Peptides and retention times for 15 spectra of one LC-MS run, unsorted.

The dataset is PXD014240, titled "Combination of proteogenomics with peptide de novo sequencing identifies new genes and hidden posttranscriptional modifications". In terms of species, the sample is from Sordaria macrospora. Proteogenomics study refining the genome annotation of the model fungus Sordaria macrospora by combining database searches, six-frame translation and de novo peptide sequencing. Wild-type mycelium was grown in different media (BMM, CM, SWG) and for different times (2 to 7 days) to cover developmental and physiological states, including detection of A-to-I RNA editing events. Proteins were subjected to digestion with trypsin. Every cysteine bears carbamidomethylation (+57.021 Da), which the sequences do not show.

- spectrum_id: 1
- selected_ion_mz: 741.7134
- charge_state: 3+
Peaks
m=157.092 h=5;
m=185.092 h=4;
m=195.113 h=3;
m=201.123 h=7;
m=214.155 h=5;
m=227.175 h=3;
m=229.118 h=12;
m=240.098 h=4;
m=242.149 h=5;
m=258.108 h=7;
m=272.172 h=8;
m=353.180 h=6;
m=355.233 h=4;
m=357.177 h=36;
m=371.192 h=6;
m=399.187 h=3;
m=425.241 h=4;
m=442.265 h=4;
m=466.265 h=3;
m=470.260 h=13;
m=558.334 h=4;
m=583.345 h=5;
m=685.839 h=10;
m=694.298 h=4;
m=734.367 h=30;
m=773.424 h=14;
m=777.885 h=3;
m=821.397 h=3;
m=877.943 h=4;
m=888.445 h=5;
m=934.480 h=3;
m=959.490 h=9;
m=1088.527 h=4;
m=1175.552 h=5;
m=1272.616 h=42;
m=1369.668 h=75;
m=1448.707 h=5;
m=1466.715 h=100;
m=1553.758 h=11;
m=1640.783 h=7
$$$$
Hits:
1. VEQLLSSPPPSEADSQGTKPR - secure
Fragment annotation: internal SP = 185.092, internal PP = 195.113, a(2) = 201.123, internal QL-CO = 214.155, internal LL = 227.175, b(2) = 229.118, internal EQ-H2O = 240.098, internal QL = 242.149, internal EQ = 258.108, y(2) = 272.172, internal EQL-H2O = 353.180, internal QLL = 355.233, b(3) = 357.177, internal EQL = 371.192, a(4) = 442.265, b(4) = 470.260, y(5) = 558.334, b(5) = 583.345, y(7) = 773.424, y(8) = 888.445, b(9)-NH3 = 934.480, y(9) = 959.490, y(10) = 1088.527, y(11) = 1175.552, y(12) = 1272.616, y(13) = 1369.668, y(14)-H2O = 1448.707, y(14) = 1466.715, y(15) = 1553.758, y(16) = 1640.783
Retention time: 31.1 min

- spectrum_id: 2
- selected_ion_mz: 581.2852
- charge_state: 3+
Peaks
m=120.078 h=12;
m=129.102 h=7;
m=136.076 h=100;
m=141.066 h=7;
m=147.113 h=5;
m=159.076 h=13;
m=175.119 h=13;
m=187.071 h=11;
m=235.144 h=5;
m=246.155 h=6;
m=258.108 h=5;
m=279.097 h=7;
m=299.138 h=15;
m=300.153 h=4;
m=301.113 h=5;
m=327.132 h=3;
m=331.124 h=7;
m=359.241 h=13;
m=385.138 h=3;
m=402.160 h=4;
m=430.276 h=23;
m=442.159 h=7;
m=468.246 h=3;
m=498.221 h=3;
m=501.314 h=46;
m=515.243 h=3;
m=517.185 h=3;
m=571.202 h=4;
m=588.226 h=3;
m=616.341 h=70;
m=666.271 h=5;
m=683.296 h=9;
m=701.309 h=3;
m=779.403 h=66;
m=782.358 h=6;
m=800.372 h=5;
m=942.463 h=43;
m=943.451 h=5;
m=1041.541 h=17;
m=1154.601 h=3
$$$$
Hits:
1. GETNDALVYYDAAIAR - secure
Fragment annotation: Imm-Y = 136.076, a(2) = 159.076, y(1) = 175.119, b(2) = 187.071, y(2) = 246.155, internal DAA = 258.108, internal YD = 279.097, internal YY-CO = 299.138, internal DAL = 300.153, internal NDA = 301.113, internal YY = 327.132, internal TND = 331.124, y(3) = 359.241, b(4)-NH3 = 385.138, b(4) = 402.160, y(4) = 430.276, internal YYD = 442.159, y(5) = 501.314, b(5) = 517.185, b(6)-NH3 = 571.202, b(6) = 588.226, y(6) = 616.341, b(7)-H2O = 683.296, b(7) = 701.309, y(7) = 779.403, b(8)-H2O = 782.358, b(8) = 800.372, y(8) = 942.463, y(9) = 1041.541, y(10) = 1154.601
Retention time: 61.1 min

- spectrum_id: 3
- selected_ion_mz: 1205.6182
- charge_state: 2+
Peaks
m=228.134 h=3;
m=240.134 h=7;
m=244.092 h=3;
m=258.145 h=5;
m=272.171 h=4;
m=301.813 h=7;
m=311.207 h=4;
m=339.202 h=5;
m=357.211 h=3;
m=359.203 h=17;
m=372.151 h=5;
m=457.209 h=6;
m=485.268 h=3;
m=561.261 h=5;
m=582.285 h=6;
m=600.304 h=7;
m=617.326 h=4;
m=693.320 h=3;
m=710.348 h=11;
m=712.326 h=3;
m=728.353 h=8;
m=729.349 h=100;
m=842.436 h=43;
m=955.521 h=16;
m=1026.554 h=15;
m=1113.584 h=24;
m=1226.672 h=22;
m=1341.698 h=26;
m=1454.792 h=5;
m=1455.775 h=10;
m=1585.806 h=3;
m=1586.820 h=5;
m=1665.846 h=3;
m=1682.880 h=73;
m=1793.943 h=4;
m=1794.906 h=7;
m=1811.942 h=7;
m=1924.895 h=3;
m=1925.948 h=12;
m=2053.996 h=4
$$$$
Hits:
1. VGTVQDQPMLDLSAILPASDSPR - secure
Fragment annotation: internal VQ = 228.134, b(3)-H2O = 240.134, internal QD = 244.092, b(3) = 258.145, y(2) = 272.171, b(4)-H2O = 339.202, b(4) = 357.211, y(3) = 359.203, internal QDQ = 372.151, y(4)-NH3 = 457.209, b(5) = 485.268, y(5) = 561.261, b(6)-H2O = 582.285, b(6) = 600.304, b(7)-H2O = 710.348, y(7)-NH3 = 712.326, b(7) = 728.353, y(7) = 729.349, y(8) = 842.436, y(9) = 955.521, y(10) = 1026.554, y(11) = 1113.584, y(12) = 1226.672, y(13) = 1341.698, y(14) = 1454.792, y(15) = 1585.806, y(15) isotope = 1586.820, y(16)-NH3 = 1665.846, y(16) = 1682.880, y(18) = 1925.948, y(19) = 2053.996
Retention time: 91.4 min

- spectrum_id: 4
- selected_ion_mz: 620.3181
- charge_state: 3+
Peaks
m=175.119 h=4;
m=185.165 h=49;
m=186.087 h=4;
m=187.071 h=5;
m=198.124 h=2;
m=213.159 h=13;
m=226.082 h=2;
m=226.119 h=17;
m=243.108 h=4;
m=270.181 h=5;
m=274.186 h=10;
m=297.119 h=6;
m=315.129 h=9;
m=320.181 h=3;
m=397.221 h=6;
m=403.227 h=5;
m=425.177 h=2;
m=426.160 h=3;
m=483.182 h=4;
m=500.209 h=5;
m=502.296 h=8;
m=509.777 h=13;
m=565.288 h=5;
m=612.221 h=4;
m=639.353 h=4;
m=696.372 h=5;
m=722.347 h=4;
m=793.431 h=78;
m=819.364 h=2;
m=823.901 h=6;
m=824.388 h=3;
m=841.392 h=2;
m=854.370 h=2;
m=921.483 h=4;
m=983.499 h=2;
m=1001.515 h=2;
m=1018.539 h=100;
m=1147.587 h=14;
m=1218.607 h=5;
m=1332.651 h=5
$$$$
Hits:
1. VIGEQNAEPQPGHVEVR - secure
Fragment annotation: y(1) = 175.119, a(2) = 185.165, internal NA = 186.087, internal GE = 187.071, internal PQ-CO = 198.124, b(2) = 213.159, internal PQ = 226.119, internal QN = 243.108, b(3) = 270.181, y(2) = 274.186, internal GEQ-H2O = 297.119, internal GEQ = 315.129, y(5)++ = 320.181, y(7)++ = 397.221, y(3) = 403.227, y(4) = 502.296, y(9)++ = 509.777, y(10)-H2O++ = 565.288, y(5) = 639.353, y(6) = 696.372, y(13)-NH3++ = 722.347, y(7) = 793.431, y(15)++ = 823.901, b(8)-NH3 = 824.388, b(8) = 841.392, y(8) = 921.483, y(9)-NH3 = 1001.515, y(9) = 1018.539, y(10) = 1147.587, y(11) = 1218.607, y(12) = 1332.651
Retention time: 25.1 min

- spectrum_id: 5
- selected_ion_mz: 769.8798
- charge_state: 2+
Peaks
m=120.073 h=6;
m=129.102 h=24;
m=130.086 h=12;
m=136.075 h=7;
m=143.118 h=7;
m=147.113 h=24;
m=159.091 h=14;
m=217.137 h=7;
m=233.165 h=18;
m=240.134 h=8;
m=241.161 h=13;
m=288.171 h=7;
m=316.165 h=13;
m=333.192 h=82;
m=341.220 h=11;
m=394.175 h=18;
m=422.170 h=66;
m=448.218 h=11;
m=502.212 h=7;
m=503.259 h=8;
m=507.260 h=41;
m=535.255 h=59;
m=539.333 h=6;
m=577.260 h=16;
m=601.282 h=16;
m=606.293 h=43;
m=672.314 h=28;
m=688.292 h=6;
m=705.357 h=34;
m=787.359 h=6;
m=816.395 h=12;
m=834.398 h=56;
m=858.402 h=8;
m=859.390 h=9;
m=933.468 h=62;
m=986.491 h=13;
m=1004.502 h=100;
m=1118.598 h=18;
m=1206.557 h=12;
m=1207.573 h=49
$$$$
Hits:
1. [Gln->pyro-Glu]-QYFIAVEKEDWK - secure
Fragment annotation: y(1)-H2O = 129.102, y(1)-NH3 = 130.086, Imm-Y = 136.075, y(1) = 147.113, Imm-W = 159.091, y(2)-NH3 = 316.165, y(2) = 333.192, a(3) = 394.175, b(3) = 422.170, y(3) = 448.218, internal EKED = 502.212, a(4) = 507.260, b(4) = 535.255, y(4) = 577.260, b(5) = 606.293, b(6) = 705.357, b(7)-H2O = 816.395, b(7) = 834.398, y(7) = 933.468, y(8)-H2O = 986.491, y(8) = 1004.502, b(10) = 1206.557
Retention time: 68.2 min

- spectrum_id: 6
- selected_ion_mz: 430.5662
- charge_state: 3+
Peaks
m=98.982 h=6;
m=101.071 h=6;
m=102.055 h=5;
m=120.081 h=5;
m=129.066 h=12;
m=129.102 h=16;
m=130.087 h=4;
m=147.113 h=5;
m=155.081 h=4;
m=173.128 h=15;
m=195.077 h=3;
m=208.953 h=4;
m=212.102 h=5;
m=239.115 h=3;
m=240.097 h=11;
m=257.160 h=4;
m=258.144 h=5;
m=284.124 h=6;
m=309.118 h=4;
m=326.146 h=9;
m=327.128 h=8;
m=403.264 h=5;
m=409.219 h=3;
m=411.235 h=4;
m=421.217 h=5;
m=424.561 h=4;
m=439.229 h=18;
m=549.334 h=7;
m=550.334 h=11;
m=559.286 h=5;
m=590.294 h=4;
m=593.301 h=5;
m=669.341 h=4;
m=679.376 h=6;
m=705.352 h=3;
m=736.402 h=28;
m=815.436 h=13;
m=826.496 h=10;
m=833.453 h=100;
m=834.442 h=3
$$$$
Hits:
1. QQSLPGEFKQK - secure
Fragment annotation: a(1) = 101.071, Imm-E = 102.055, Imm-F = 120.081, y(1)-H2O = 129.102, y(1)-NH3 = 130.087, y(1) = 147.113, internal PG = 155.081, b(2)-H2O = 239.115, b(2)-NH3 = 240.097, y(2)-H2O = 257.160, y(2)-NH3 = 258.144, internal PGE = 284.124, b(3)-H2O = 326.146, b(3)-NH3 = 327.128, y(3) = 403.264, precursor-H2O+++ = 424.561, b(4)-H2O = 439.229, y(4) = 550.334, internal PGEFK = 559.286, b(6)-H2O = 593.301, y(5) = 679.376, y(6) = 736.402, y(7)-H2O = 815.436, y(7) = 833.453
Retention time: 15.0 min

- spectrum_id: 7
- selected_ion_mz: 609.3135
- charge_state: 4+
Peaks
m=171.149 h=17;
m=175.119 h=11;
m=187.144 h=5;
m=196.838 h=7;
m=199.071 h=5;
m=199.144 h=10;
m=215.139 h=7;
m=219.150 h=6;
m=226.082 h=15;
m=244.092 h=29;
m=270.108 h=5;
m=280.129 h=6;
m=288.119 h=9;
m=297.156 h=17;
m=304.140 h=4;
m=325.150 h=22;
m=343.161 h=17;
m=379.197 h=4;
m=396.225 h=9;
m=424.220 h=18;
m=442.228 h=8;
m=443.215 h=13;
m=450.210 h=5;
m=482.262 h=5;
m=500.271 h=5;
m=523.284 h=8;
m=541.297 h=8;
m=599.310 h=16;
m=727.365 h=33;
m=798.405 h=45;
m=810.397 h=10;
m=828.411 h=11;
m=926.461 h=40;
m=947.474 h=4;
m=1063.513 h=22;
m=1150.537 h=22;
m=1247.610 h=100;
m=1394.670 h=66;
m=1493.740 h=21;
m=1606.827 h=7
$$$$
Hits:
1. ENVVVADTLVFPSHQAGAGVMHR - secure
Fragment annotation: internal VV-CO = 171.149, y(1) = 175.119, internal TL-CO = 187.144, internal VV = 199.144, internal TL = 215.139, b(2)-H2O = 226.082, b(2) = 244.092, internal ADT-H2O = 270.108, internal ADT = 288.119, b(3)-H2O = 325.150, b(3) = 343.161, b(4)-H2O = 424.220, b(4) = 442.228, y(3) = 443.215, internal PSHQ = 450.210, b(5)-H2O = 523.284, b(5) = 541.297, y(5) = 599.310, b(7) = 727.365, y(8) = 798.405, b(8)-H2O = 810.397, b(8) = 828.411, y(9) = 926.461, y(18)++ = 947.474, y(10) = 1063.513, y(11) = 1150.537, y(12) = 1247.610, y(13) = 1394.670, y(14) = 1493.740, y(15) = 1606.827
Retention time: 53.5 min

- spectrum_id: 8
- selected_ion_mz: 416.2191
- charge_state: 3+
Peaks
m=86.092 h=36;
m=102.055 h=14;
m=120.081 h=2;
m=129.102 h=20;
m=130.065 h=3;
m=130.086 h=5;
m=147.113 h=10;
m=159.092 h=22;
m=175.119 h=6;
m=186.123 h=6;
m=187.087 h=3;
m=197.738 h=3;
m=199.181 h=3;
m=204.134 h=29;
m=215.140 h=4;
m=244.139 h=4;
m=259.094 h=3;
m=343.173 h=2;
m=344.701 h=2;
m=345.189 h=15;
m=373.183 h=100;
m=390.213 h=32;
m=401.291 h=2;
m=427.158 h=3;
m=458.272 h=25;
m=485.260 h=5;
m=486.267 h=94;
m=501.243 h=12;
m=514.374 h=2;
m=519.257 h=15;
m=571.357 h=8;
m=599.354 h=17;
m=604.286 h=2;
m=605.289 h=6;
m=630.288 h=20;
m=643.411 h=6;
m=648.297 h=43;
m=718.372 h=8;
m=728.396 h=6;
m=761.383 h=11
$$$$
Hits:
1. RSEILEEWGK - secure
Fragment annotation: Imm-E = 102.055, y(1)-H2O = 129.102, y(1)-NH3 = 130.086, y(1) = 147.113, Imm-W = 159.092, y(2)-H2O = 186.123, y(2) = 204.134, b(2) = 244.139, internal EE = 259.094, a(3) = 345.189, b(3) = 373.183, y(3) = 390.213, a(4) = 458.272, internal EILE = 485.260, b(4) = 486.267, y(4)-H2O = 501.243, y(4) = 519.257, a(5) = 571.357, b(5) = 599.354, y(5)-H2O = 630.288, y(5) = 648.297, b(6) = 728.396, y(6) = 761.383
Retention time: 31.5 min

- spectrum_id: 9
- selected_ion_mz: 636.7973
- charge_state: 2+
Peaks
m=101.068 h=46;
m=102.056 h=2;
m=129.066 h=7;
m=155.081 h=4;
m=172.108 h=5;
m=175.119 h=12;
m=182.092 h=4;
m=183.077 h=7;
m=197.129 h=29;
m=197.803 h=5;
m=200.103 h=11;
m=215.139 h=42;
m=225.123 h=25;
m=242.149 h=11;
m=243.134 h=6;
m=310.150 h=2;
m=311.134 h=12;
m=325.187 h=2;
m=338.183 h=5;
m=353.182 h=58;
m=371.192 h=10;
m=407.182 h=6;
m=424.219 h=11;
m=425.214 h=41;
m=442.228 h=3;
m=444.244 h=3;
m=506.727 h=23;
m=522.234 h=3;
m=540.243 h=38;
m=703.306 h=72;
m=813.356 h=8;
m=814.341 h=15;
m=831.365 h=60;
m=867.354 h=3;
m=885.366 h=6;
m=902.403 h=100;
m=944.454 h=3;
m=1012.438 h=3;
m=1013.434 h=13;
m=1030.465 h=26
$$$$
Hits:
1. ELQAQYDSYR - secure
Fragment annotation: a(1) = 102.056, internal QA-CO = 172.108, y(1) = 175.119, internal QA = 200.103, a(2) = 215.139, b(2)-H2O = 225.123, internal LQ = 242.149, b(2) = 243.134, y(2) = 338.183, b(3)-H2O = 353.182, b(3) = 371.192, y(6)-H2O++ = 407.182, b(4)-H2O = 424.219, y(3) = 425.214, b(4) = 442.228, y(8)-H2O++ = 506.727, y(4)-H2O = 522.234, y(4) = 540.243, y(5) = 703.306, y(6)-H2O = 813.356, y(6)-NH3 = 814.341, y(6) = 831.365, y(7)-NH3 = 885.366, y(7) = 902.403, y(8)-NH3 = 1013.434, y(8) = 1030.465
Retention time: 24.9 min

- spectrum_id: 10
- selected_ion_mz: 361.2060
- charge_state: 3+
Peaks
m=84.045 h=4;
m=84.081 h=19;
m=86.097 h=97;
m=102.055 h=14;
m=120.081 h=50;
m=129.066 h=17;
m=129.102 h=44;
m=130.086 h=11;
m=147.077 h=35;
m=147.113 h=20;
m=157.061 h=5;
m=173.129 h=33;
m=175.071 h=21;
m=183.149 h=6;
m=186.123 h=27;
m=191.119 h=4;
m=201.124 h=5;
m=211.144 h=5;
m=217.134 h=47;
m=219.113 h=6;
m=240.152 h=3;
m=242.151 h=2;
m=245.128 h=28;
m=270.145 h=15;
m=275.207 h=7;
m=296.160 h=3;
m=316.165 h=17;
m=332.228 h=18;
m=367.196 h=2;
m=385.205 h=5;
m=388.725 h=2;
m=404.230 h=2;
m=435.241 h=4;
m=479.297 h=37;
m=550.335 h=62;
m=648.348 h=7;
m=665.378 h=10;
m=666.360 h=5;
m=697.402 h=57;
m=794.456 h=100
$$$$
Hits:
1. SSLPFAFGKK - secure
Fragment annotation: Imm-K-NH3 = 84.081, Imm-L/I = 86.097, Imm-F = 120.081, y(1)-H2O = 129.102, y(1)-NH3 = 130.086, a(2) = 147.077, y(1) = 147.113, b(2)-H2O = 157.061, internal SL-CO = 173.129, b(2) = 175.071, internal LP-CO = 183.149, internal GK = 186.123, internal FA-CO = 191.119, internal SL = 201.124, internal LP = 211.144, internal PF-CO = 217.134, internal FA = 219.113, y(4)++ = 240.152, internal PF = 245.128, b(3)-H2O = 270.145, y(2) = 275.207, internal PFA = 316.165, y(3) = 332.228, b(4)-H2O = 367.196, b(4) = 385.205, internal AFGK = 404.230, y(4) = 479.297, y(5) = 550.335, internal PFAFGK = 648.348, y(6) = 697.402, y(7) = 794.456
Retention time: 37.2 min

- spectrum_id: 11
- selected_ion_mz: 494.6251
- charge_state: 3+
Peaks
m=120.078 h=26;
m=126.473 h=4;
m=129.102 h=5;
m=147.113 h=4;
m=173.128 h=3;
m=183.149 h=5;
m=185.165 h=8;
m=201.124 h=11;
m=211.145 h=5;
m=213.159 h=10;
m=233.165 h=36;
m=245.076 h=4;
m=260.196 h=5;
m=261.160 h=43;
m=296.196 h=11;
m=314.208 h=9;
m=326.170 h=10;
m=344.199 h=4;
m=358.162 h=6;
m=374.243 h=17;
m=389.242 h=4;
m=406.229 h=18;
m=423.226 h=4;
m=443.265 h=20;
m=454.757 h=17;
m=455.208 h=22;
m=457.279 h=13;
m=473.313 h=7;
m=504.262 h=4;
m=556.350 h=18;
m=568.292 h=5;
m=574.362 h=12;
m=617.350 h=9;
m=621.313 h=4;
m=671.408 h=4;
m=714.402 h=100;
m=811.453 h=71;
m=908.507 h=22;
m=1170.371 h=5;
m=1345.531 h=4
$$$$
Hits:
1. IFLVTPPPLDELK - secure
Fragment annotation: Imm-F = 120.078, y(1)-H2O = 129.102, y(1) = 147.113, internal VT-CO = 173.128, internal PL-CO = 183.149, internal LV-CO = 185.165, internal VT = 201.124, internal PL = 211.145, internal LV = 213.159, a(2) = 233.165, internal DE = 245.076, y(2) = 260.196, b(2) = 261.160, internal LVT-H2O = 296.196, internal LVT = 314.208, internal PLD = 326.170, internal LDE = 358.162, b(3) = 374.243, y(3) = 389.242, y(7)++ = 406.229, internal PPLD = 423.226, y(8)++ = 454.757, b(4) = 473.313, y(4) = 504.262, b(5)-H2O = 556.350, b(5) = 574.362, y(5) = 617.350, b(6) = 671.408, y(6) = 714.402, y(7) = 811.453, y(8) = 908.507
Retention time: 85.1 min

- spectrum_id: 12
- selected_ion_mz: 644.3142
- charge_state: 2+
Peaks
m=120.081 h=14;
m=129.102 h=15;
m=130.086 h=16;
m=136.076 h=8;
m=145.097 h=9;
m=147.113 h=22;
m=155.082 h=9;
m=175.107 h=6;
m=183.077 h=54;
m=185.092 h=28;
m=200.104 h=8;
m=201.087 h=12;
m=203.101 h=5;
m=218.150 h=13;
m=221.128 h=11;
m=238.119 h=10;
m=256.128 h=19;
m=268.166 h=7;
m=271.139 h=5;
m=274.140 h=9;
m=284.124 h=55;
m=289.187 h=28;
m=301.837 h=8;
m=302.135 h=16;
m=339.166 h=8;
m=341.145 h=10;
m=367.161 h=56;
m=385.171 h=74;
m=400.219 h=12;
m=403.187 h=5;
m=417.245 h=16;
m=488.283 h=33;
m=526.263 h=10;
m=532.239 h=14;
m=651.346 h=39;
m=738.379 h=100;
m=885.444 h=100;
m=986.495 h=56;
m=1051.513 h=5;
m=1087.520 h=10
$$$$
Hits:
1. [Acetyl]-SATTFSYAQAAK - secure
Fragment annotation: Imm-F = 120.081, y(1)-H2O = 129.102, y(1)-NH3 = 130.086, Imm-Y = 136.076, y(1) = 147.113, internal TT-CO = 175.107, b(2)-H2O = 183.077, internal TT-H2O = 185.092, internal AQ = 200.104, b(2) = 201.087, internal TT = 203.101, y(2) = 218.150, internal AQA = 271.139, a(3) = 274.140, b(3)-H2O = 284.124, y(3) = 289.187, b(3) = 302.135, b(4)-H2O = 385.171, y(4)-NH3 = 400.219, y(4) = 417.245, y(5) = 488.283, b(5)-H2O = 532.239, y(6) = 651.346, y(7) = 738.379, y(8) = 885.444, y(9) = 986.495
Retention time: 47.7 min

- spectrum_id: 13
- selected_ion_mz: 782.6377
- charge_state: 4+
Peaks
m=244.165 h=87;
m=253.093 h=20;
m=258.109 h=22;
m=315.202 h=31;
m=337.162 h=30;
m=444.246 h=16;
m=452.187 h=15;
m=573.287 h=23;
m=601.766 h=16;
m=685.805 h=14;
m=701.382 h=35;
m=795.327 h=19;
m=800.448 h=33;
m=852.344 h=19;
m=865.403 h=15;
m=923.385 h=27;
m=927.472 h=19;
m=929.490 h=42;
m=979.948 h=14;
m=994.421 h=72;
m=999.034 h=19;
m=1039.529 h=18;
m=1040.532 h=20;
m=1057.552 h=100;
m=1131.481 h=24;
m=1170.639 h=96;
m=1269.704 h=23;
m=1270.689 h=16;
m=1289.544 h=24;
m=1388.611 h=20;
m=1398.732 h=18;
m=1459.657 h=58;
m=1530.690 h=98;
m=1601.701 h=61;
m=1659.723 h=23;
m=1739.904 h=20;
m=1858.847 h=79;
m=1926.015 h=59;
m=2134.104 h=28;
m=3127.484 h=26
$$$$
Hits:
1. AQHDAEEAAAHASVAAAQEVLQEVKEEAPK - secure
Fragment annotation: y(2) = 244.165, internal HD = 253.093, internal QE = 258.109, y(3) = 315.202, b(3) = 337.162, y(4) = 444.246, b(4) = 452.187, y(5) = 573.287, b(12)++ = 601.766, b(14)-H2O++ = 685.805, y(6) = 701.382, y(7) = 800.448, b(8) = 852.344, b(18)++ = 865.403, b(9) = 923.385, y(8) = 929.490, b(10) = 994.421, y(19)++ = 999.034, y(9)-H2O = 1039.529, y(9)-NH3 = 1040.532, y(9) = 1057.552, b(11) = 1131.481, y(10) = 1170.639, y(11) = 1269.704, b(13) = 1289.544, b(14) = 1388.611, y(12) = 1398.732, b(15) = 1459.657, b(16) = 1530.690, y(16) = 1739.904, b(19) = 1858.847, y(18) = 1926.015, y(20) = 2134.104
Retention time: 67.2 min

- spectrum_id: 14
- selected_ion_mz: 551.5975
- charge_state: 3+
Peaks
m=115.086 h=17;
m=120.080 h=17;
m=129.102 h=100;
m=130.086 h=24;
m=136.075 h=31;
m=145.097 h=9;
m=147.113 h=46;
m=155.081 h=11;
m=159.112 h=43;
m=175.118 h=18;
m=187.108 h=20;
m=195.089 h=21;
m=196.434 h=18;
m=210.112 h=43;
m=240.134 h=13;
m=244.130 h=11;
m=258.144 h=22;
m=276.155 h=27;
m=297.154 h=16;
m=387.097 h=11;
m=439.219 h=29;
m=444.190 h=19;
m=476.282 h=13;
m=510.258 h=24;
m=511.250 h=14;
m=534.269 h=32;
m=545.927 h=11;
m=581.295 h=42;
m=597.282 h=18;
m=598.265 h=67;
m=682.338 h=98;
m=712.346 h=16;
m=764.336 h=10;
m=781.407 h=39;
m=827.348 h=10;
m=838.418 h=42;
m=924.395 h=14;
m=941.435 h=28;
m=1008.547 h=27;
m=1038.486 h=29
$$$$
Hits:
1. QGKM[Oxidation]PGPCVTAAYEK - secure
Fragment annotation: y(1)-H2O = 129.102, y(1)-NH3 = 130.086, Imm-Y = 136.075, y(1) = 147.113, internal PG = 155.081, internal TAA = 244.130, y(2)-H2O = 258.144, y(2) = 276.155, b(3)-NH3 = 297.154, y(3) = 439.219, b(4)-NH3 = 444.190, y(4) = 510.258, precursor-NH3+++ = 545.927, y(5) = 581.295, b(6)-H2O = 597.282, b(6)-NH3 = 598.265, y(6) = 682.338, b(7) = 712.346, y(7) = 781.407, y(8)-NH3 = 924.395, y(8) = 941.435, y(9) = 1038.486
Retention time: 16.3 min

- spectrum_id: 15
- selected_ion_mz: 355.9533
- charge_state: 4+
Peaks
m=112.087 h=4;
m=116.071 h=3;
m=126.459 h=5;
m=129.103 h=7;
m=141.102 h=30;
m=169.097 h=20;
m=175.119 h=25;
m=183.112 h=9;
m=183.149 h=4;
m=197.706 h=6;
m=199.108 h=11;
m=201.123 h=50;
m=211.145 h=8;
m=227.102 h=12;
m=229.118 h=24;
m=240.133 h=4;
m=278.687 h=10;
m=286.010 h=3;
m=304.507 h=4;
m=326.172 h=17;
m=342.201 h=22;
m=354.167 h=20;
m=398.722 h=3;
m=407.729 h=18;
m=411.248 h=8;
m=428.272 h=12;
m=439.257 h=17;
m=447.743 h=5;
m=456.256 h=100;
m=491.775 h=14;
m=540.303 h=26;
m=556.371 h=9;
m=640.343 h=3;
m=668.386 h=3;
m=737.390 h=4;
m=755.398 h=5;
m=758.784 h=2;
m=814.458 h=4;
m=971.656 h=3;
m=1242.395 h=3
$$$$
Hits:
1. LDLPAPEEKPRR - secure
Fragment annotation: Imm-R-NH3 = 112.087, internal PA-CO = 141.102, internal PA = 169.097, y(1) = 175.119, internal LP-CO = 183.149, internal PE-CO = 199.108, a(2) = 201.123, internal LP = 211.145, internal PE = 227.102, b(2) = 229.118, y(4)++ = 278.687, y(7)+++ = 304.507, internal DLP = 326.172, b(3) = 342.201, y(6)-H2O++ = 398.722, y(6)++ = 407.729, y(3)-NH3 = 411.248, y(3) = 428.272, b(4) = 439.257, y(7)-NH3++ = 447.743, y(7)++ = 456.256, y(8)++ = 491.775, y(9)++ = 540.303, y(4) = 556.371, y(5)-NH3 = 668.386, internal PEEKPR = 737.390, y(6) = 814.458
Retention time: 21.2 min